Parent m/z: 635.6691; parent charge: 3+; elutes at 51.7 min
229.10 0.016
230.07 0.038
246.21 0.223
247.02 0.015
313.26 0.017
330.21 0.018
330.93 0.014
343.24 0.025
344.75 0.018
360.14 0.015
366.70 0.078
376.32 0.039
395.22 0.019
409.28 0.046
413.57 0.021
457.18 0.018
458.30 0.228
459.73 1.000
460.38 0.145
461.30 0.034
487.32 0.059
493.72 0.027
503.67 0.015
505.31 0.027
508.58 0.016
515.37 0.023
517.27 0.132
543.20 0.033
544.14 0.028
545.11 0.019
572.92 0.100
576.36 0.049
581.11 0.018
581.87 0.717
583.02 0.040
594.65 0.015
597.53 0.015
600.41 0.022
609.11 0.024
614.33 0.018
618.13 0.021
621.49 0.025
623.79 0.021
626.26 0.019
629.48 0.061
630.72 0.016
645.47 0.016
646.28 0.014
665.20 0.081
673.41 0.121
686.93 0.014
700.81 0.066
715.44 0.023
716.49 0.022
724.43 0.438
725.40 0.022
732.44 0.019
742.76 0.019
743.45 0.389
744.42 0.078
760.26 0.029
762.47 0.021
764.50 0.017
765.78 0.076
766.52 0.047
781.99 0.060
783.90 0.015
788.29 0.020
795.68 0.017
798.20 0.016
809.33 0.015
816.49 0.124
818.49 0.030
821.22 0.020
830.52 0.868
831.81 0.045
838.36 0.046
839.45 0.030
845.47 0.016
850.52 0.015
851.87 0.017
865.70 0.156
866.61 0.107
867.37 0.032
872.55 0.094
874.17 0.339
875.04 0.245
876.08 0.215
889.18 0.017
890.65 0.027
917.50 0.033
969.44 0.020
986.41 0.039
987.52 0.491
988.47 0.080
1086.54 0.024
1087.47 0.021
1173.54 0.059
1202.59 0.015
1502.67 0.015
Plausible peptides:
#1 [TMT6plex]-LDGLDEDGEK[TMT6plex]EAR - almost certain
Modifications: a TMT 6/10/11-plex tag on the N-terminus and a TMT 6/10/11-plex tag on K10 | Formula: C74[13C]8H135N19[15N]2O30 | Explained intensity: 62% | Bond coverage: 9 of 12 | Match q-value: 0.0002 | Organism: Homo sapiens
Ions assigned:
459.73: y(6)++
830.52: b(11)++
581.87: y(8)++
987.52: b(7)
724.43: y(11)++
743.45: b(5)
458.30: b(2)
246.21: y(2)
865.70: b(12)++
517.27: y(7)++
572.92: y(8)-H2O++
872.55: b(6)
988.47: b(7) isotope
744.42: b(5) isotope
781.99: y(12)++
487.32: a(3)
1173.54: b(9)
343.24: b(1)
515.37: b(3)
600.41: a(4)

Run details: The sample was prepared from Homo sapiens. The sample: fraction: 5. The proteins had been digested by trypsin. Data were collected with CID fragmentation on Orbitrap Fusion Lumos. The fragment scans are low resolution (about ±0.5 m/z).